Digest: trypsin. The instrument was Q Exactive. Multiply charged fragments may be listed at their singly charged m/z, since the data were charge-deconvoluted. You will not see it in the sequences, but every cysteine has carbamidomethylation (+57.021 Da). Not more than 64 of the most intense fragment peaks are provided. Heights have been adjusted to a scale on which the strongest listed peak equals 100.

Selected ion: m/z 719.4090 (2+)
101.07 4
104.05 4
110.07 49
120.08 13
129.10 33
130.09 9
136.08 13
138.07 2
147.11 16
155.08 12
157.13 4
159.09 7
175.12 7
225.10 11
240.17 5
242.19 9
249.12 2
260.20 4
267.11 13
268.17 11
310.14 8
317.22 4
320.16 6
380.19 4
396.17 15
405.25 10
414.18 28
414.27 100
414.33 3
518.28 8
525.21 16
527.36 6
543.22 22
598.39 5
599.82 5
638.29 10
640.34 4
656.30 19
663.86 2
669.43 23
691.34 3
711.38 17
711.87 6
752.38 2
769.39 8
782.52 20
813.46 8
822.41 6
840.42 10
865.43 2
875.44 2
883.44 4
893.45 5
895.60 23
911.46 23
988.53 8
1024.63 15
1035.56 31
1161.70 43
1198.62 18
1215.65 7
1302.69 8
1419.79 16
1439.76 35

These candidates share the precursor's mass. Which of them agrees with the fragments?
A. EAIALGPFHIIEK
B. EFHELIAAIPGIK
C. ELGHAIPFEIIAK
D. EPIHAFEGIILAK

B, sequence EFHELIAAIPGIK. The matched b and y ions number 1 for A, 17 for B, 1 for C and 1 for D.

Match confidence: secure
Peak annotations:
| m/z | ion |
|---|---|
| 110.07 | imm. H |
| 120.08 | imm. F |
| 129.10 | y1-H2O |
| 130.09 | y1-NH3 |
| 147.11 | y1 |
| 155.08 | int(PG) |
| 242.19 | y2-H2O |
| 249.12 | a2 |
| 260.20 | y2 |
| 267.11 | int(HE) |
| 268.17 | int(IPG) |
| 317.22 | y3 |
| 380.19 | int(HEL) |
| 396.17 | b3-H2O |
| 414.18 | b3 |
| 414.27 | y4 |
| 525.21 | b4-H2O |
| 527.36 | y5 |
| 543.22 | b4 |
| 598.39 | y6 |
| 638.29 | b5-H2O |
| 656.30 | b5 |
| 669.43 | y7 |
| 769.39 | b6 |
| 782.52 | y8 |
| 822.41 | b7-H2O |
| 840.42 | b7 |
| 893.45 | b8-H2O |
| 895.60 | y9 |
| 911.46 | b8 |
| 1024.63 | y10 |
| 1161.70 | y11 |